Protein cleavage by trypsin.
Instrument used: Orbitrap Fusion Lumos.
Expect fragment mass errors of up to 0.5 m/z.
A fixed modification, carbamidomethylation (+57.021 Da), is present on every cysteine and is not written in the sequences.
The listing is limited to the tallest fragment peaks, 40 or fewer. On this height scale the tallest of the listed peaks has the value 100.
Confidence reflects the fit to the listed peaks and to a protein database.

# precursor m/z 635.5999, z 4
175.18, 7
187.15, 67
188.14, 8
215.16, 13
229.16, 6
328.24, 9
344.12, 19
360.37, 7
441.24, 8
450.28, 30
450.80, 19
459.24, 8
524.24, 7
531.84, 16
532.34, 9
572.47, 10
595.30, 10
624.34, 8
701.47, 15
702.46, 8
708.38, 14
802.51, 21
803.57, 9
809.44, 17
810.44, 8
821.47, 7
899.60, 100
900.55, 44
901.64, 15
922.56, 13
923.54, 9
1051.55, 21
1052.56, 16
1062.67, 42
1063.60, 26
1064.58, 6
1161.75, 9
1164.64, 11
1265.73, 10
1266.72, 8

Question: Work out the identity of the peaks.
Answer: 175.18 y1, 187.15 a2, 215.16 b2, 360.37 y3, 450.28 y8 2+, 459.24 y4, 531.84 y9 2+, 572.47 y5, 624.34 b12-H2O 2+, 701.47 y6, 702.46 y6 isotope, 802.51 y7, 803.57 y7 isotope, 809.44 b8, 810.44 b8 isotope, 899.60 y8, 900.55 y8 isotope, 922.56 b9, 923.54 b9 isotope, 1062.67 y9, 1063.60 y9 isotope, 1161.75 y10, 1265.73 b12, 1266.72 b12 isotope

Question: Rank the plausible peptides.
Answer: TLTAVHDAILDDLVYPTEIVGKR
Confidence: 99%
Other possibilities: none

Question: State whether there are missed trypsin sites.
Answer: Uncut after K22; total 1.

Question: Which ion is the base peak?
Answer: Ion y8 is the peak at m/z 899.60: the last 8 residues (PTEIVGKR), charge 1+.

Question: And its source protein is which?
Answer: 40S ribosomal protein S7 (CHLRE_12g498900v5, A8JGI9), residues 120 to 142.

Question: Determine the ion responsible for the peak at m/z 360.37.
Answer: m/z 360.37 is labelled y3, which refers to the last 3 residues (GKR), charge 1+.